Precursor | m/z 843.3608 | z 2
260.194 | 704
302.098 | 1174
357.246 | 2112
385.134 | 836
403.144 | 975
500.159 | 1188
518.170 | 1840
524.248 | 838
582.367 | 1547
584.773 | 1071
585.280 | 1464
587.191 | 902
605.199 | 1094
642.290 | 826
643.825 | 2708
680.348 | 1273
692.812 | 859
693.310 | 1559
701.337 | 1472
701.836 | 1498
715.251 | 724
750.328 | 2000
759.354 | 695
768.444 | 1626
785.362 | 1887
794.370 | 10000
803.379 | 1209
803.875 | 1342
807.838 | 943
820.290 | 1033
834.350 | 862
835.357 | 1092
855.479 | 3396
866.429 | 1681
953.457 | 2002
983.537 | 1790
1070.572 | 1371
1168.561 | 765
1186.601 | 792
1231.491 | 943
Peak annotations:
- 794.37: precursor-H3PO4++
- 855.48: y7-H3PO4
- 643.83: y11-H3PO4++
- 357.25: y3
- 953.46: y7
- 750.33: y12++
- 518.17: b5
- 983.54: y8-H3PO4
- 866.43: y6
- 768.44: y6-H3PO4
- 582.37: y5-H3PO4
- 701.84: y12-H3PO4++ 13C
- 701.34: y12-H3PO4++
- 585.28: y9++ 13C
- 1070.57: y9-H3PO4
- 680.35: y5
- 500.16: b5-H2O
- 302.10: b3
- 605.20: b6
- 584.77: y9++
- 820.29: b8
- 403.14: b4
- 807.84: y13++
- 1231.49: b11-H3PO4
- 587.19: b6-H2O
- 834.35: precursor-H2O++
- 692.81: y11++
- 524.25: y4
- 385.13: b4-H2O
- 642.29: y10++
- 1168.56: y9
- 715.25: b7-H2O
- 260.19: y2
First choice: ADDTDSQSWRS[+79.9663]PLK 0.99
Chemical formula: C67H105N20O29P | Precursor mass error: -1.4 ppm | Cleavages seen: 12 of 13 | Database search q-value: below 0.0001 | Organism: Homo sapiens | Observed mass: 1684.707 Da

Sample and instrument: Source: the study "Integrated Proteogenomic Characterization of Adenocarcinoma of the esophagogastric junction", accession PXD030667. This one is from Homo sapiens. Protein digestion was performed with trypsin. Measured on autoflex.